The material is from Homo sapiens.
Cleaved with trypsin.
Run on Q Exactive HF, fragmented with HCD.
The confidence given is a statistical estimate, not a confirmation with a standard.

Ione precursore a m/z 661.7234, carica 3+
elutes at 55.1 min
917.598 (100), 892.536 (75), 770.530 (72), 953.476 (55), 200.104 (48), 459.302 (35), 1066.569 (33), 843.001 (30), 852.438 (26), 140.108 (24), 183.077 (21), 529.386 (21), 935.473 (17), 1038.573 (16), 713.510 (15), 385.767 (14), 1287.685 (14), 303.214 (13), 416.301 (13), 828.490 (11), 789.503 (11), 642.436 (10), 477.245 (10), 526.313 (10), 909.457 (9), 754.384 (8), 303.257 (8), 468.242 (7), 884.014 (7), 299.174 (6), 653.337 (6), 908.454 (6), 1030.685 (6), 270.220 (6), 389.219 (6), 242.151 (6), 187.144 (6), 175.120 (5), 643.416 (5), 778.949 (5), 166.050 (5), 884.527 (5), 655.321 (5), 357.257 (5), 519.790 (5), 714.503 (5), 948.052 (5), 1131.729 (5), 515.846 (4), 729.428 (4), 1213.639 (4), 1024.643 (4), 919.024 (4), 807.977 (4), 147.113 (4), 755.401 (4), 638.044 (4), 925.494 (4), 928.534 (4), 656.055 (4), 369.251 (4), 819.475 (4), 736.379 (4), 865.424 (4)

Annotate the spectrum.
- 147.113: y1 +K
- 303.214: y2 +R
- 416.301: y3 +I
- 529.386: y4 +I
- 713.510: y5 +K(+56.03)
- 357.257: y5++
- 770.530: y6 +G
- 385.767: y6++
- 917.598: y7 +F
- 459.302: y7++
- 1030.685: y8 +I
- 515.846: y8++
- 1131.729: y9 +T
- 729.428: y13++
- 843.001: y15++ +AR
- 892.536: y16++ +V
- 638.044: y17+++ +Q
- 200.104: b2 +AQ
- 299.174: b3 +V
- 526.313: b5 +AR
- 852.438: b9
- 953.476: b10 +T
- 477.245: b10++
- 1066.569: b11 +I
- 1213.639: b12 +F
- 919.024: b17++
- 884.014: y16-NH3++
- 948.052: y17-NH3++
- 183.077: b2-NH3
- 935.473: b10-H2O
- 468.242: b10-H2O++
- 925.494: a10
- 1038.573: a11
- 656.055: precursor-NH3+++
- 242.151: GK(+56.03) internal
- 389.219: FGK(+56.03) internal

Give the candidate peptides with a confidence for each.
1. AQVARPGGDTIFGK(+56.03)IIRK	90%